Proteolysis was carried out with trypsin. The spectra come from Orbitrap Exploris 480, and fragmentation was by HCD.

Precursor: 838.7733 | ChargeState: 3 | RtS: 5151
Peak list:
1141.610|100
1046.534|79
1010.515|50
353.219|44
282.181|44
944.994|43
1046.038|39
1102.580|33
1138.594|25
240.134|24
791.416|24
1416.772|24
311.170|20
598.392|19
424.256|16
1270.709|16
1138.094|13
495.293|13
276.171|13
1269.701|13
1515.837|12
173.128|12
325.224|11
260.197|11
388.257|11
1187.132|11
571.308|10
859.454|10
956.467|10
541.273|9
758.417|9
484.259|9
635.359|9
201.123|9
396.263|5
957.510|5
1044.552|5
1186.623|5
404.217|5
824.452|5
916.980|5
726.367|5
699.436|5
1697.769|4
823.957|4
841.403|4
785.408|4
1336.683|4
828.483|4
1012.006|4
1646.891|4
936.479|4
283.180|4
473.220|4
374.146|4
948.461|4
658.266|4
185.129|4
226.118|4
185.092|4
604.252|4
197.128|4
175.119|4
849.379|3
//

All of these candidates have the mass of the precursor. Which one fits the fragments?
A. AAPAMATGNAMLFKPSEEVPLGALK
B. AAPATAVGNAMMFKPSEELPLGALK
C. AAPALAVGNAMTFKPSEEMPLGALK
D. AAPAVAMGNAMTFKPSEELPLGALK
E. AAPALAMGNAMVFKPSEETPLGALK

E

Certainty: firm
Fragment assignments:
260.197 y2+
388.257 y4+
598.392 y6+
699.436 y7+
828.483 y8+
957.510 y9+
1044.552 y10+
1141.610 y11+
571.308 y11++
1269.701 y12+
635.359 y12++
1416.772 y13+
1515.837 y14+
758.417 y14++
1646.891 y15+
823.957 y15++
859.454 y16++
944.994 y18++
1010.515 y19++
1046.038 y20++
1102.580 y21++
1138.094 y22++
1186.623 y23++
791.416 y23+++
240.134 b3+
311.170 b4+
424.256 b5+
495.293 b6+
936.479 y18-NH3++
396.263 a5+
185.092 internal PS
185.129 internal AL
276.171 internal FK
282.181 internal PAL
353.219 internal APAL
374.146 internal AMGN
484.259 internal PALAM
824.452 y15++ isotope
1046.534 y20++ isotope
1138.594 y22++ isotope
1187.132 y23++ isotope
1270.709 y12+ isotope